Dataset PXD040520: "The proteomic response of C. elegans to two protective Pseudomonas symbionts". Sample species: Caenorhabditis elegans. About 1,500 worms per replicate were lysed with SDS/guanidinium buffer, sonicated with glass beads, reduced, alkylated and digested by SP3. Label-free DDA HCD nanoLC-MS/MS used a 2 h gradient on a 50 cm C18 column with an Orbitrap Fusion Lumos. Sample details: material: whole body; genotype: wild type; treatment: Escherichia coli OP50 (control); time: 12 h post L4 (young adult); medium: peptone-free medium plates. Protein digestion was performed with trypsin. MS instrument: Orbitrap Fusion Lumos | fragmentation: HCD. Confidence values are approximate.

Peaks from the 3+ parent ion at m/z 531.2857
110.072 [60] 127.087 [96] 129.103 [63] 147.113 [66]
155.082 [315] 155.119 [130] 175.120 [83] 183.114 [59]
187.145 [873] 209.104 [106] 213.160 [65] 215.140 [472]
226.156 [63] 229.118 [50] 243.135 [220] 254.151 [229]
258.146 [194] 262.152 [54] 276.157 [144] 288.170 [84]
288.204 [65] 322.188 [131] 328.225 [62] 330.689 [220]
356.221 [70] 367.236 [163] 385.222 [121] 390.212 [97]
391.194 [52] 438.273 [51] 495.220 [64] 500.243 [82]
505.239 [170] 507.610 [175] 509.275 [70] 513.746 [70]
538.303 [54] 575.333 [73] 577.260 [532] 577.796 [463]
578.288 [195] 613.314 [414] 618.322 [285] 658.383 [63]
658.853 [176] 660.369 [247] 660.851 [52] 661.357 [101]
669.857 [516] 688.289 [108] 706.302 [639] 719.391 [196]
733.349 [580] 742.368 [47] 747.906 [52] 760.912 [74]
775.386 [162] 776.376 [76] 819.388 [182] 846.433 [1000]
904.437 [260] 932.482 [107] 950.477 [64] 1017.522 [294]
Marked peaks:
110.072: Imm-H
127.087: a2
129.103: y1-H2O
147.113: y1
155.082: b2
226.156: a3
254.151: b3
258.146: y2-H2O
276.157: y2
288.170: b6++
322.188: int. LAH
330.689: y5++
367.236: b4
385.222: int. DIR
438.273: b5
495.220: int. HLED
575.333: b6
577.796: y9++
613.314: y10++
658.853: b12++
660.369: y5
660.851: y11-H2O++
669.857: y11++
719.391: y12++
747.906: y13++
904.437: y7
932.482: b9
1017.522: y8
Leading candidate: [+26.0157]-AGVLAHLEDIRDEK
Probability: 0.80
Alternative assignments: something unlisted, probability 0.20